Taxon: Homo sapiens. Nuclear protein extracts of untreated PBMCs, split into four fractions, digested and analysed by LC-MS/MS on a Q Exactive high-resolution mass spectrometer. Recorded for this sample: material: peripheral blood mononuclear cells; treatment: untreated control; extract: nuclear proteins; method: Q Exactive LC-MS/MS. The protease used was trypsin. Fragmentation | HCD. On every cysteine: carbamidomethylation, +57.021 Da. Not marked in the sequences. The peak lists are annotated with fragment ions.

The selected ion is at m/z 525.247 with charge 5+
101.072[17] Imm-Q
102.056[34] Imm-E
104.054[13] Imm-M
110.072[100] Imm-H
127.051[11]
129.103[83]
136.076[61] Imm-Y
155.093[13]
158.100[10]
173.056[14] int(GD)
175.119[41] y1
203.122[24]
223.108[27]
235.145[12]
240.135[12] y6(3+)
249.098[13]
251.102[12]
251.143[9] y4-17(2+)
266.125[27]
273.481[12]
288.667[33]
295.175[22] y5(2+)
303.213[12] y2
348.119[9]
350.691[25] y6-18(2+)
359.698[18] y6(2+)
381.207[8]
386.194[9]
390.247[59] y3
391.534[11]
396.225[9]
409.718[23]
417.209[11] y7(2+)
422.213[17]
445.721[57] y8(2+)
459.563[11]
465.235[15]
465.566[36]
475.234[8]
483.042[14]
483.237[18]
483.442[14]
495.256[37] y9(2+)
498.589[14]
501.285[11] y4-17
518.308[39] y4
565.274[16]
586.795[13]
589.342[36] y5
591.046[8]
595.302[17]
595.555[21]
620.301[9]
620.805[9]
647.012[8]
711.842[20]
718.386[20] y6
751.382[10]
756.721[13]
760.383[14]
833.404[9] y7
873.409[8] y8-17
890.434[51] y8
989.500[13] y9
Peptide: [Acetyl]-HQGVMVGMGQKDCYVGDEAQSKR
ID confidence: fairly high, 85%
Could also be: HQGVMVGMGQK[Acetyl]DCYVGDEAQSKR (very low, 5%)
Molecular formula: C107H172N34O37S3; Monoisotopic mass: 2621.1785 Da; Source protein: Beta-actin-like protein 2 (ACTBL2, Q562R1); Neutral mass: 2621.199 Da; Order taken from the database: H1-Y14